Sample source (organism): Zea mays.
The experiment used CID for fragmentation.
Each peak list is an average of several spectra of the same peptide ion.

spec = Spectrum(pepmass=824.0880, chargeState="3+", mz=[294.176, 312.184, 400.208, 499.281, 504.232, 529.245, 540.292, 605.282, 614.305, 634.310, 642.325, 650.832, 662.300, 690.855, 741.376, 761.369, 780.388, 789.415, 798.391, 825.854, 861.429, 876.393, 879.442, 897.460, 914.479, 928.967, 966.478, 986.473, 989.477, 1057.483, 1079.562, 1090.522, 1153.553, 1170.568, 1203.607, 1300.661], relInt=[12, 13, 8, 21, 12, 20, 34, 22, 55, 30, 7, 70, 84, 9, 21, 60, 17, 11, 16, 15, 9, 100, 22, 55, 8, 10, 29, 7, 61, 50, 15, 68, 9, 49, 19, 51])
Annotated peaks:
ion	m/z
int PIT-H2O	294.18
int PIT	312.18
b6	499.28
y4	504.23
int PITID	540.29
y5	605.28
b7	614.31
y12-NH3^2	642.33
y12^2	650.83
y6	662.30
y7	761.37
b9	798.39
y8	876.39
b10-H2O	879.44
b10	897.46
y17^2	928.97
y18^2	986.47
y9	989.48
b11	1057.48
y10	1090.52
b12	1170.57
y11	1203.61
y12	1300.66
First choice: TALGGVDPSVC(cam)LPITIDVGTNNEK
Estimated confidence: firm
Mods: carbamidomethylation on C11; Molecular formula: C105H176N28O38S; Theoretical neutral mass: 2469.2421 Da; Share of listed intensity explained: 82%; Order not shown by the fragments: T1-V6, P8-S9, N21-K24